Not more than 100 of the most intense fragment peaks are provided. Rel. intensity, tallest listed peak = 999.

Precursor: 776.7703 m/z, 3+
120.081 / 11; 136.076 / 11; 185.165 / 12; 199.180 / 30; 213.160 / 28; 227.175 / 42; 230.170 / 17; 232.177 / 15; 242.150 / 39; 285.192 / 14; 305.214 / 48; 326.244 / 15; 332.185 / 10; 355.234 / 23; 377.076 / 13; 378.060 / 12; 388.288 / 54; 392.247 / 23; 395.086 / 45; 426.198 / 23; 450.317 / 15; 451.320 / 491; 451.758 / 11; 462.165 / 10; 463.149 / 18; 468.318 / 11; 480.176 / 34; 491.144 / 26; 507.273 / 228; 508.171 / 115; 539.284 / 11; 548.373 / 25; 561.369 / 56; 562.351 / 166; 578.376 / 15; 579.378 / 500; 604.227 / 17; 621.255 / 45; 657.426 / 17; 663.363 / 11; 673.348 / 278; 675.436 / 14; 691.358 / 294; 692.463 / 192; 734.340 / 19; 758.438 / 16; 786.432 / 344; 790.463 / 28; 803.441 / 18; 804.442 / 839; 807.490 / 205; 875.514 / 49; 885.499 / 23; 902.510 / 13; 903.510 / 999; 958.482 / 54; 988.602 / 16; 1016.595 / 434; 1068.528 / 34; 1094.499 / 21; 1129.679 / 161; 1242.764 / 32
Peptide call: (tmtpro)-SDPSIVLLLQC(triox)DIQK(tmtpro), probability 90%
Modified residues: a TMTpro tag on the N-terminus, trioxidation on C11 and a TMTpro tag on K15
Monoisotopic mass: 2327.2903 Da
Mass error: -0.5 ppm
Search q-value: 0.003
From protein: Visinin-like protein 1 (Vsnl1, P62762)
Location: 177-191
Taxon: Rattus norvegicus
Observed mass: 2327.289 Da
Order not shown by the fragments: P3-S4
Ion assignments:
internal-IV-CO: 185.165
internal-LL-CO: 199.180
internal-IV: 213.160
internal-LL: 227.175
internal-LQ: 242.150
cleaved tag: 305.214
internal-IVL: 326.244
internal-LLQ: 355.234
b1: 392.247
internal-QC(triox)D: 395.086
y1: 451.320
internal-LLLQ: 468.318
b2: 507.273
internal-LQC(triox)D: 508.171
y2-H2O: 561.369
y2-NH3: 562.351
y2: 579.378
a4: 663.363
b4-H2O: 673.348
y3-NH3: 675.436
b4: 691.358
y3: 692.463
b5-H2O: 786.432
y4-NH3: 790.463
b5: 804.442
y4: 807.490
a6: 875.514
b6-H2O: 885.499
y13-H2O²⁺: 902.510
b6: 903.510
y5: 958.482
a7: 988.602
b7: 1016.595
y6-H2O: 1068.528
b8: 1129.679
b9: 1242.764

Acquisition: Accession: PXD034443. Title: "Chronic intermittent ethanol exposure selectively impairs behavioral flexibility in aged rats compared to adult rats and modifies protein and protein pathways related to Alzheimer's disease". The sample analysed here came from Rattus norvegicus. The sample: material: hippocampus; time: aged (70 weeks old at start); tmt mix: ethanol gavage and water gavage rats; fraction: 2. Enzyme used for proteolysis: trypsin. Spectra were acquired on Q Exactive HF.